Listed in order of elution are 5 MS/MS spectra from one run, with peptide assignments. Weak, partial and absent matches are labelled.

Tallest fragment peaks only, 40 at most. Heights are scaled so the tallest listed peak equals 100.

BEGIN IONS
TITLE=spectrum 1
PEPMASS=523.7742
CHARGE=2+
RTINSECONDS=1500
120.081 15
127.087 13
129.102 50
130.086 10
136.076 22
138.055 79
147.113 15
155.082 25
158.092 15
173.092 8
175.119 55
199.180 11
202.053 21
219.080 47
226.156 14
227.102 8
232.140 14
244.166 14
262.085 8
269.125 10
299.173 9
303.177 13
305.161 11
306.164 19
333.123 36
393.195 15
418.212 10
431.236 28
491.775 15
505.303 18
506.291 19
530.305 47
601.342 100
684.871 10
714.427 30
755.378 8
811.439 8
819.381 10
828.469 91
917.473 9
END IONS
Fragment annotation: y1 +R (175.119), y2 +G (232.140), y3 +A (303.177), y4 +Q (431.236), y5 +V (530.305), y6 +A (601.342), y7 +L (714.427), y8 +N (828.469), b2 +AM[Oxidation] (219.080), b3 +N (333.123), y1-NH3 (158.092), y8-NH3 (811.439), b2-CH4SO (155.082), b3-CH4SO (269.125), precursor-CH4SO++ (491.775), int(M[Oxidation]N) (262.085), int(NLA) (299.173)
Candidate: AM[Oxidation]NLAVQAGR (confidence 0.99)
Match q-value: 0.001 | Source protein: Thiazole synthase (thiG, A0A0R6M3D2) | Precursor neutral mass: 1045.534 Da | Residues the ladder does not order: A1-M2

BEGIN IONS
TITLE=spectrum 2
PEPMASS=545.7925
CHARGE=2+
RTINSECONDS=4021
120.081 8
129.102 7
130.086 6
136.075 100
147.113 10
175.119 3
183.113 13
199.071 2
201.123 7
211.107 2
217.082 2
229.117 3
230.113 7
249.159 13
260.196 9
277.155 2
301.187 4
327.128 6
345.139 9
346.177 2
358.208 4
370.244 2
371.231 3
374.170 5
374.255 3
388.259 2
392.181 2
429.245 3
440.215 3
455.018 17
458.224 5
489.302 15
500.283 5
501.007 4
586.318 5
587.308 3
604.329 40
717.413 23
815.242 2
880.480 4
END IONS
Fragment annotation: y1 +K (147.113), y2 +I (260.196), y3 +Q (388.259), y4 +T (489.302), y5 +D (604.329), y6 +L (717.413), y7 +Y (880.480), b2 +[Gln->pyro-Glu]-QV (211.107), b3 +Y (374.170), y1-H2O (129.102), y1-NH3 (130.086), y3-H2O (370.244), y3-NH3 (371.231), y5-H2O (586.318), y5-NH3 (587.308), a2 (183.113), a3 (346.177), int(DT-H2O) (199.071), int(LD-CO) (201.123), int(DT) (217.082), int(LD) (229.117), int(TQ) (230.113), int(YL-CO) (249.159), int(YL) (277.155), int(DTQ-H2O) (327.128), int(DTQ) (345.139), int(YLD) (392.181), int(LDTQ) (458.224), Y immonium (136.075)
Candidate: [Gln->pyro-Glu]-QVYLDTQIK (confidence 0.99)
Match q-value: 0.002 | Source protein: CfxQ-like protein (cbbx, A0A0R6LUT6) | Precursor neutral mass: 1089.570 Da | Residues the ladder does not order: Q1-V2

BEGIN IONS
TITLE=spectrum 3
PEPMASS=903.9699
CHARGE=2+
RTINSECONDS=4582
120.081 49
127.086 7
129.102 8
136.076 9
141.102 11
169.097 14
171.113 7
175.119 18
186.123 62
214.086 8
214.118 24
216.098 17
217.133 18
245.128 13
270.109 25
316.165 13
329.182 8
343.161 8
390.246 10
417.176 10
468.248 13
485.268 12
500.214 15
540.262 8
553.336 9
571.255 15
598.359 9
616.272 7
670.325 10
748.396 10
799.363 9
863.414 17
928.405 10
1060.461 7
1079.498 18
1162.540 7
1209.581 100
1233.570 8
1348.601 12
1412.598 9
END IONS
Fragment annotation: nothing assigned
Candidate: unknown
Precursor neutral mass: 1805.925 Da

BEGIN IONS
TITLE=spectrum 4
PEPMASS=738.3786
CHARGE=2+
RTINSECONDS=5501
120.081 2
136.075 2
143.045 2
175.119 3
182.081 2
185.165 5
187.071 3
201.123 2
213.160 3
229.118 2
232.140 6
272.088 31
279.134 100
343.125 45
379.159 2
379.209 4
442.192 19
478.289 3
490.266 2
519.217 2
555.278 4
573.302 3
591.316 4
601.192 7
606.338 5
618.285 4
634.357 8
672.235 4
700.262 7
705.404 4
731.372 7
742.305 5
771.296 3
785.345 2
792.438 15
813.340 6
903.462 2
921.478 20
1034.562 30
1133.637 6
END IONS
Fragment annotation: nothing assigned
Candidate: unassigned
Precursor neutral mass: 1474.743 Da

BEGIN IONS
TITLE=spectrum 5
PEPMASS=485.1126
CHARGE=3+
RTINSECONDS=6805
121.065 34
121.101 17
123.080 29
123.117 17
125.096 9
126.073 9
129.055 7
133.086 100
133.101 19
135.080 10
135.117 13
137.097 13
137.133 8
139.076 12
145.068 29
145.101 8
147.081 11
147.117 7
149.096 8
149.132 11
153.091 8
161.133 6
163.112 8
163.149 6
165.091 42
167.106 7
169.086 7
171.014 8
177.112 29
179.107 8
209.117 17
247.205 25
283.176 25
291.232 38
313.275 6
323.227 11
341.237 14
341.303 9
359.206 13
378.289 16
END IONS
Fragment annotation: nothing assigned
Candidate: unassigned
Precursor neutral mass: 1452.316 Da

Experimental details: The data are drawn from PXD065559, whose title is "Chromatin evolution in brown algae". Conditions of this sample: organism: Undaria pinnatifida; medium: Provasoli enriched seawater; extract: acid-extracted histones, in-gel trypsin digest; method: Orbitrap Astral, data-dependent acquisition. The digestion used trypsin. MS2 fragmentation method: HCD.